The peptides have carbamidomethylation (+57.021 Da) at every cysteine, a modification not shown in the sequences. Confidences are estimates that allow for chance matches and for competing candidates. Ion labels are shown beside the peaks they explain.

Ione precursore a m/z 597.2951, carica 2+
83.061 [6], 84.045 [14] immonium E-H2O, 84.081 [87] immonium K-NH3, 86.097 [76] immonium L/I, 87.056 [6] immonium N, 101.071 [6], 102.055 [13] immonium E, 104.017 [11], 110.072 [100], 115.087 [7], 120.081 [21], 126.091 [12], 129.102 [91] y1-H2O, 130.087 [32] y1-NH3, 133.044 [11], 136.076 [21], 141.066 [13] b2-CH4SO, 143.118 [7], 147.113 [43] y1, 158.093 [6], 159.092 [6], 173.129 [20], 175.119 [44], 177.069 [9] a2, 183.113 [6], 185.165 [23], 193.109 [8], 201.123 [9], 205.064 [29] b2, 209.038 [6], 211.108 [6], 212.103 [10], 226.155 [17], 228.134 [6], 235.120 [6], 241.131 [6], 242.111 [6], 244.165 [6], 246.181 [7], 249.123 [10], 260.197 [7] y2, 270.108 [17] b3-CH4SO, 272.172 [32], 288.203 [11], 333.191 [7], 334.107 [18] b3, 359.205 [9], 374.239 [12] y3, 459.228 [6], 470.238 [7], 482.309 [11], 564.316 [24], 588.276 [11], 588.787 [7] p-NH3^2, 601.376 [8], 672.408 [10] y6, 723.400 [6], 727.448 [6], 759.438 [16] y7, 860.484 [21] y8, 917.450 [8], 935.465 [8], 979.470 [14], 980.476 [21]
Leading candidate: M(+15.99)GETSANLNLK 99%
Modifications: oxidation on M1
Molecular formula: C48H84N14O19S
Error: -0.1 ppm
Residues whose order the peaks leave open: M1-G2, A6-L8

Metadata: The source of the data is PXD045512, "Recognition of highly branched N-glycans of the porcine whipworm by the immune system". Source organism: Trichuris suis. Enzyme: trypsin. The spectra were recorded on Q Exactive.